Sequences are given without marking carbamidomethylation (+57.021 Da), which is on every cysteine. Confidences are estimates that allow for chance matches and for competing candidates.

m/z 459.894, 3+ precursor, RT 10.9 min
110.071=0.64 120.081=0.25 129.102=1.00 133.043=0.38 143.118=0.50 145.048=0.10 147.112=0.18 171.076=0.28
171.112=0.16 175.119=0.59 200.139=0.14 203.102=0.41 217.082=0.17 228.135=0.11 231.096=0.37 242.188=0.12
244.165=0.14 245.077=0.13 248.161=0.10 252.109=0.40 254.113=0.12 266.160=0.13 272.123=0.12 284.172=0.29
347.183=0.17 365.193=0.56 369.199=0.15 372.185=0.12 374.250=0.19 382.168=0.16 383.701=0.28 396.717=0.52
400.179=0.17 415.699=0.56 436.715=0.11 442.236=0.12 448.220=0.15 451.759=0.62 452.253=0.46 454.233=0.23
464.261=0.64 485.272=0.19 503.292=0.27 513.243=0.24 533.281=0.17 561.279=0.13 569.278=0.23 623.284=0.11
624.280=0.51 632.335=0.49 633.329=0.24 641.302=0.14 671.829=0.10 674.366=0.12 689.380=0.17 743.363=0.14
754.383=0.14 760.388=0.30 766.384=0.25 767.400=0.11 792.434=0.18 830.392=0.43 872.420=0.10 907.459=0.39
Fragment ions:
immonium H 110.07
y1-H2O 129.10
immonium C(cam) 133.04
y1 147.11
b2 252.11
y2-H2O 266.16
y2 284.17
b3-H2O 347.18
b3 365.19
y3-NH3 382.17
b4 464.26
y4 513.24
y5-H2O 623.28
y5-NH3 624.28
y5 641.30
y6 754.38
Match: HNIVCLQNDHK, firm, 99%
Formula: C57H92N20O18S
Calculated mass: 1376.6619 Da
Share of listed intensity explained: 33%
Backbone bonds with an ion: 8 of 10
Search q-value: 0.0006
From protein: 26S proteasome non-ATPase regulatory subunit 9 (PSMD9, Q3SZ19)
Location: 77-87
Species: Bos taurus
Observed mass: 1376.660 Da

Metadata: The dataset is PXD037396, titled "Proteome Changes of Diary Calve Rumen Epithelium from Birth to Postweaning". Taxon: Bos taurus. Experimental condition: strain: Holstein; material: rumen epithelium. The protease used was trypsin. Acquisition: HCD on Q Exactive HF.